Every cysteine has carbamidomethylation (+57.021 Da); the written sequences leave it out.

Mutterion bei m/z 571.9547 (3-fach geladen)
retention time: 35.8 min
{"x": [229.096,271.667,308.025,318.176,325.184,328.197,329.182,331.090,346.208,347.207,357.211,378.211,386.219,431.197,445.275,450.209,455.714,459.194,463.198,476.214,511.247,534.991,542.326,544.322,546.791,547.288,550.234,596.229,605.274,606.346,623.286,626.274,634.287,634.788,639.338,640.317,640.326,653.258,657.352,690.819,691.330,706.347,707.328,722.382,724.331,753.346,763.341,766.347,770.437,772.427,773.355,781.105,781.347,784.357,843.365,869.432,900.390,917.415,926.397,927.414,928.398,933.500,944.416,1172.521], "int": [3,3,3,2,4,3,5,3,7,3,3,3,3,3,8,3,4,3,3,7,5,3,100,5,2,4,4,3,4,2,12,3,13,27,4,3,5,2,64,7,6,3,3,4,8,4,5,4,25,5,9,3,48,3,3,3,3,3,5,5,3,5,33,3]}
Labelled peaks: 346.208 -> y3 +QAK, 445.275 -> y4 +V, 542.326 -> y5 +P, 271.667 -> y5^2, 657.352 -> y6 +D, 329.182 -> y6^2, 770.437 -> y7 +L, 933.500 -> y8 +Y, 476.214 -> b4, 623.286 -> b5 +F, 724.331 -> b6 +T, 781.347 -> b7 +G, 944.416 -> b8 +Y, 1172.521 -> b10 +LD, 328.197 -> y3-H2O, 639.338 -> y6-H2O, 640.326 -> y6-NH3, 459.194 -> b4-NH3, 605.274 -> b5-H2O, 763.341 -> b7-H2O, 926.397 -> b8-H2O, 325.184 -> PVQ internal
Peptide matches:
  KDTMFTGYLDPVQAK - 0.99
PTMs: none
Elemental formula: C77H120N18O24S
Backbone bonds with an ion: 9 of 14
Source protein: Major capsid protein (14, Q9B0A7)
Protein positions: 14-28
Taxon: Mycobacterium phage

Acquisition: The sample under study is from Mycobacterium phage Bxb1. Sample conditions: material: purified phage particles; extract: SDS lysate, S-trap tryptic digest. Proteins were cut into peptides with trypsin. What were the spectra measured on? timsTOF Pro 2.